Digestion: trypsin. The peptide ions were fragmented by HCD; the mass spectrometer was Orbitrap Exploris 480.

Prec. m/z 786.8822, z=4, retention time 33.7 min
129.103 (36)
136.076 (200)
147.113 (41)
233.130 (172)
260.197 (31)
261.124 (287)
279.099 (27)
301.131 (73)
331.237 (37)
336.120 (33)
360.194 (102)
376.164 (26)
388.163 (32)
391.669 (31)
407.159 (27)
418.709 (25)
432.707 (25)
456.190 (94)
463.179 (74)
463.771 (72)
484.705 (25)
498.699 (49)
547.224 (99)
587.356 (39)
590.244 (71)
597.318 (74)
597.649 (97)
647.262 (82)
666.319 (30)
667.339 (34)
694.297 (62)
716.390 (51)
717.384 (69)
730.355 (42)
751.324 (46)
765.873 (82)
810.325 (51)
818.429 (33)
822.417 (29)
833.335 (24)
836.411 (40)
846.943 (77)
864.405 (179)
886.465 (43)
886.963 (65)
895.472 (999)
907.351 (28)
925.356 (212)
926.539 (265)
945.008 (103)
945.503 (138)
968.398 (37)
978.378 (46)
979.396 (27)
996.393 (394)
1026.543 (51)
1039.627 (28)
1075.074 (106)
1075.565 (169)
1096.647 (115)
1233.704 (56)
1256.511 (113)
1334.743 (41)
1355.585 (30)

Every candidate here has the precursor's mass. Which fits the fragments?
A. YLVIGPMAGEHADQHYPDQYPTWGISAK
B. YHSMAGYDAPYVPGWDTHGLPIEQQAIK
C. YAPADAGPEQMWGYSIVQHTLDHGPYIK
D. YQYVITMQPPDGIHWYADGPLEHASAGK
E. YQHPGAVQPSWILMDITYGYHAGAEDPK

B.

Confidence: near certain
Peak annotations: 129.103 = y1-H2O | 136.076 = immonium Y | 147.113 = y1 | 233.130 = internal-PY-CO | 260.197 = y2 | 261.124 = internal-PY | 279.099 = internal-YD | 301.131 = b2 | 331.237 = y3 | 336.120 = internal-GYD | 360.194 = internal-PYV | 388.163 = b3 | 407.159 = internal-AGYD | 456.190 = internal-PGWD | 463.179 = b8++ | 463.771 = y8++ | 498.699 = b9++ | 547.224 = b10++ | 587.356 = y5 | 590.244 = b5 | 597.318 = y16+++ | 597.649 = y16+++ isotope | 647.262 = b6 | 694.297 = internal-PGWDTH | 716.390 = y6 | 810.325 = b7 | 818.429 = y14++ | 846.943 = y15++ | 886.465 = y16-H2O++ | 886.963 = y16-NH3++ | 895.472 = y16++ | 907.351 = b8-H2O | 925.356 = b8 | 926.539 = y8 | 945.008 = y17++ | 945.503 = y17++ isotope | 968.398 = a9 | 978.378 = b9-H2O | 996.393 = b9 | 1026.543 = y18++ | 1039.627 = y9 | 1075.074 = y19++ | 1096.647 = y10 | 1233.704 = y11 | 1256.511 = b11 | 1334.743 = y12 | 1355.585 = b12